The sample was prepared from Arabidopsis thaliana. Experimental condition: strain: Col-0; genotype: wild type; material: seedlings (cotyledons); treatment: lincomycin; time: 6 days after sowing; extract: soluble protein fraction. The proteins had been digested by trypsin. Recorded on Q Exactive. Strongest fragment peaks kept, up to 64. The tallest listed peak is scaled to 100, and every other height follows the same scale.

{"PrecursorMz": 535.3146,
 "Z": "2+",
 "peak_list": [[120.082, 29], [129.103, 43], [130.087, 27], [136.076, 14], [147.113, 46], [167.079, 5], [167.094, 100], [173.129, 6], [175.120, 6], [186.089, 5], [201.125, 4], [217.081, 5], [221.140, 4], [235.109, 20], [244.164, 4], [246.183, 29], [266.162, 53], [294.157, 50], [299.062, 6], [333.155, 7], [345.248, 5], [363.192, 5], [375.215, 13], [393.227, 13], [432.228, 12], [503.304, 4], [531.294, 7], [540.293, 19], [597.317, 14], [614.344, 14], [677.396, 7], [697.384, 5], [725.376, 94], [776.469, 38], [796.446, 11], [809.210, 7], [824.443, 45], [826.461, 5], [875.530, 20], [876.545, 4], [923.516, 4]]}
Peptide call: H[+57.0215]VVFGQVVK
P(correct): 80%
Alternative assignments: [+57.0215]-HVVFGQVVK - 10%
Positional isomers that this scan does not fully resolve.
Protein match: Peptidyl-prolyl cis-trans isomerase CYP18-4 (CYP18-4, Q42406); Protein positions: 133-141; Organism: Arabidopsis thaliana; Precursor neutral mass: 1068.615 Da
Annotation for the leading candidate: y1 (147.113), y2 (246.183), y3 (345.248), y6 (677.396), y7 (776.469), y8 (875.530), b2 (294.157), b3 (393.227), b4 (540.293), b5 (597.317), b6 (725.376), b6++ (363.192), b7 (824.443), b8 (923.516), y1-H2O (129.103), y1-NH3 (130.087), b3-H2O (375.215), a1 (167.094), a2 (266.162), a6 (697.384), a7 (796.446), int. GQ (186.089), int. FGQ (333.155), int. VFGQ (432.228), immonium F (120.082)